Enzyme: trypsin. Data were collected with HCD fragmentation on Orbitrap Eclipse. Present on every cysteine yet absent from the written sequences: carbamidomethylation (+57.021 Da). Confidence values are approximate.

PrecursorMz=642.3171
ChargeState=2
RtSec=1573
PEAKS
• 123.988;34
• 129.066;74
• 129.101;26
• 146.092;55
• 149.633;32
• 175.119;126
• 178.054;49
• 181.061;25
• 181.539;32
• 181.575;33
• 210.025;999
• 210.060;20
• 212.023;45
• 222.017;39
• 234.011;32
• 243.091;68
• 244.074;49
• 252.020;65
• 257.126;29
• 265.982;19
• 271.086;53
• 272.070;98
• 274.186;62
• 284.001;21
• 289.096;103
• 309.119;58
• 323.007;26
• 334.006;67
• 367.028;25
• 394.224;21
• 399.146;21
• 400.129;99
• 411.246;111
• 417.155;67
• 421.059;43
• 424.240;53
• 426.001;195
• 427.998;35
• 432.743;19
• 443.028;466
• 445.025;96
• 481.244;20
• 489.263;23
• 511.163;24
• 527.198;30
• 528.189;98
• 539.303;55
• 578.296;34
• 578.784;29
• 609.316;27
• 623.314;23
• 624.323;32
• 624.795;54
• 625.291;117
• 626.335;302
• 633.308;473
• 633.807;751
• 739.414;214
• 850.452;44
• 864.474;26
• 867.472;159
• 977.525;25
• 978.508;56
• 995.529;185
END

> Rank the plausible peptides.
QCQQLSQHVR
Posterior probability: 99%

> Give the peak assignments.
- 175.12: y1
- 274.19: y2
- 411.25: y3
- 539.30: y4
- 626.34: y5
- 739.41: y6
- 867.47: y7
- 995.53: y8
- 578.30: y9^2+
- 289.10: b2
- 417.16: b3
- 394.22: y3-17
- 609.32: y5-17
- 850.45: y7-17
- 977.53: y8-18
- 978.51: y8-17
- 489.26: y8-18^2+
- 271.09: b2-18
- 272.07: b2-17
- 399.15: b3-18
- 400.13: b3-17
- 527.20: b4-18
- 528.19: b4-17
- 633.31: parent-18^2+
- 633.81: parent-17^2+
- 257.13: int QQ